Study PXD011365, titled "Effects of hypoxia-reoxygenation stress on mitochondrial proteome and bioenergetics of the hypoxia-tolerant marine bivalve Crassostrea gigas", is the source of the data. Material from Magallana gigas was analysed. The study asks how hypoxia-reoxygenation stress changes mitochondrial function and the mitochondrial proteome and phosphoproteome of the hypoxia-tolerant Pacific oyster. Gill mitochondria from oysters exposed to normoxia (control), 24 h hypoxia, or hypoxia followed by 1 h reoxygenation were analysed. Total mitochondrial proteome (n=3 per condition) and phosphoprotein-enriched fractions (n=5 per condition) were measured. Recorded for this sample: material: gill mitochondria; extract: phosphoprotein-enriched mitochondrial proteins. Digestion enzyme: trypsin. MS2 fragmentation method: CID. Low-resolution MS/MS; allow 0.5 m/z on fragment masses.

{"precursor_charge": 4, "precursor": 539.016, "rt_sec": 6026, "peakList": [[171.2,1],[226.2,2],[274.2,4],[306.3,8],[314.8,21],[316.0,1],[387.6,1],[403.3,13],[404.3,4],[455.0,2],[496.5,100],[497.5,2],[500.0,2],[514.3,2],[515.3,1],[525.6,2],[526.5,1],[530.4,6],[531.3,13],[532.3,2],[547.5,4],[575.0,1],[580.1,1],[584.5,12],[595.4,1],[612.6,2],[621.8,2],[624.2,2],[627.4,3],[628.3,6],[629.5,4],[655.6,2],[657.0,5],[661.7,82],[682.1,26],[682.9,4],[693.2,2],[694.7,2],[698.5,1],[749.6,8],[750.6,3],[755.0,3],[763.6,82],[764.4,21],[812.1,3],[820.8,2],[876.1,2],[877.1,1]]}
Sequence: ANVDHLFDHVVDYPQEVR
Probability: 0.99
Modified residues: none
Theoretical neutral mass: 2152.0338 Da
Explained intensity: 39%
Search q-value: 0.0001
Ions assigned: 274.2 y2 | 314.8 y5^2+ | 403.3 y3 | 404.3 y3 13C | 531.3 y4 | 532.3 y4 13C | 584.5 b15^3+ | 628.3 y5 | 682.1 b12^2+ | 763.6 b13^2+ | 812.1 b14^2+